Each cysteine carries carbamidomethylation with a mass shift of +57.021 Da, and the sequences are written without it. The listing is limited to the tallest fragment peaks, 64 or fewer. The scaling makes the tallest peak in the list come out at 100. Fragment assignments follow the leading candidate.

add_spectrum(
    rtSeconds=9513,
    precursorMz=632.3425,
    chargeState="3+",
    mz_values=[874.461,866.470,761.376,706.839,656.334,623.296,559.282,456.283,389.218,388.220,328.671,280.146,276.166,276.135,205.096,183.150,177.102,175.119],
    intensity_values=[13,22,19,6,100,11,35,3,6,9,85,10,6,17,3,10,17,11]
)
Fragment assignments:
m/z 175.119: y1
m/z 276.166: y2
m/z 559.282: y5
m/z 280.146: y5(2+)
m/z 656.334: y6
m/z 328.671: y6(2+)
m/z 866.470: y8
m/z 456.283: b5
Top hit: ATLGLIETETPLPPGETR [90%]
Modified residues: none
Formula: C83H139N21O29
Calculated monoisotopic mass: 1894.0048 Da
Precursor error: +0.5 ppm
Order not shown by the fragments: A1-L5, I6-T10, P11-L12, P14-E16

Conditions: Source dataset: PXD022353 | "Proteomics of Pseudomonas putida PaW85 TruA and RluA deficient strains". The sample material stems from Pseudomonas putida KT2440. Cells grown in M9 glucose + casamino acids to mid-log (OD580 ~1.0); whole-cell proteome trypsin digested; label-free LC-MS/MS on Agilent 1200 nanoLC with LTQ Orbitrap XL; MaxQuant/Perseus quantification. Sample conditions: strain: PaW85 (KT2440 isogenic); material: whole cells; genotype: wild type; medium: M9 glucose + casamino acids; time: mid-log phase. Enzyme: trypsin. The instrument in this experiment was LTQ Orbitrap XL.